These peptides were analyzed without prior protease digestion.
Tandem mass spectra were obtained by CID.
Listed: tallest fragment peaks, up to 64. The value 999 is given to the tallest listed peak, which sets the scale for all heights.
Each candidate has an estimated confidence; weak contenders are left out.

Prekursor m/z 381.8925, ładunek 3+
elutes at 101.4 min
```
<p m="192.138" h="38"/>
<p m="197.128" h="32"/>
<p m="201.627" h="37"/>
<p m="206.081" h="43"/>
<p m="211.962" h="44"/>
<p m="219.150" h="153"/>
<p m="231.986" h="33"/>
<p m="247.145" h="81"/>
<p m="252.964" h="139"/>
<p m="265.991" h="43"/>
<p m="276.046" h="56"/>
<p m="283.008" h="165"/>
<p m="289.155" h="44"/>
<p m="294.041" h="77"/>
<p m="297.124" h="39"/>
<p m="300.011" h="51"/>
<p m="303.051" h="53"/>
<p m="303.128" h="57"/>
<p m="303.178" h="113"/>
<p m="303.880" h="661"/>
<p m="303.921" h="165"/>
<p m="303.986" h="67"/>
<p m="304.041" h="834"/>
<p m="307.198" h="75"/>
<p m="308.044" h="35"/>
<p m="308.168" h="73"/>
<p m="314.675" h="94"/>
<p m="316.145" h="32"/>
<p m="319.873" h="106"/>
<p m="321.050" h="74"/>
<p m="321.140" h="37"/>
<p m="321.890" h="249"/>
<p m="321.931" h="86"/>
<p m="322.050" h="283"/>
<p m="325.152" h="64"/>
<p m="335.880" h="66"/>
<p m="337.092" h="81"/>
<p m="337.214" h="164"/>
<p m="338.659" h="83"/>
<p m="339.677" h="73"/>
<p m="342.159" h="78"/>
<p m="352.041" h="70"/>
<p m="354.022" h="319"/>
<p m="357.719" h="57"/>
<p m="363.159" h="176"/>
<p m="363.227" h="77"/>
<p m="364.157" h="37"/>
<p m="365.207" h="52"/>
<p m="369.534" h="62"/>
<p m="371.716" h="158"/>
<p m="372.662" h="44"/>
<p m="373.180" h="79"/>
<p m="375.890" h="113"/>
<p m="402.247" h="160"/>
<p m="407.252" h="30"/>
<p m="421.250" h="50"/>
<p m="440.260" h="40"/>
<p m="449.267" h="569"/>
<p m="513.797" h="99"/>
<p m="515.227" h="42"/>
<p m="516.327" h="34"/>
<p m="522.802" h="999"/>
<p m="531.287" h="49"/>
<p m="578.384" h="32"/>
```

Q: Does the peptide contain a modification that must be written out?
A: Modifications to report: none.

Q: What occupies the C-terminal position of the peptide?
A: Residue: arginine (R).

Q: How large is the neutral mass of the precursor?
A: With 1.00728 as the proton mass, (m/z − 1.00728) × 3 = 1142.656 Da.

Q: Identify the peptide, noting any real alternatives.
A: VFRLPEVQR, very strong, 99%

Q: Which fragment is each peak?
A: 522.802: y8++, 449.267: y7++, 402.247: y3, 371.716: b6++, 219.150: a2, 303.178: y2, 375.890: p-H2O+++, 513.797: y8-H2O++, 314.675: y5++, 247.145: b2, 307.198: b5++, 421.250: b7++, 531.287: y4, 440.260: y7-H2O++, 201.627: y3++, 516.327: b4

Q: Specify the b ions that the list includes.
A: b2, b4, b5, b6 and b7.

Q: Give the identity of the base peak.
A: m/z 522.802 is due to y8++, that is, the last 8 residues (FRLPEVQR), charge 2+.

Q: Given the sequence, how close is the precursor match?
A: Since the calculated m/z is 381.8926, the error works out to -0.3 ppm.

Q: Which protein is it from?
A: Dedicator of cytokinesis protein 8 (DOCK8, Q8NF50), residues 855 to 863.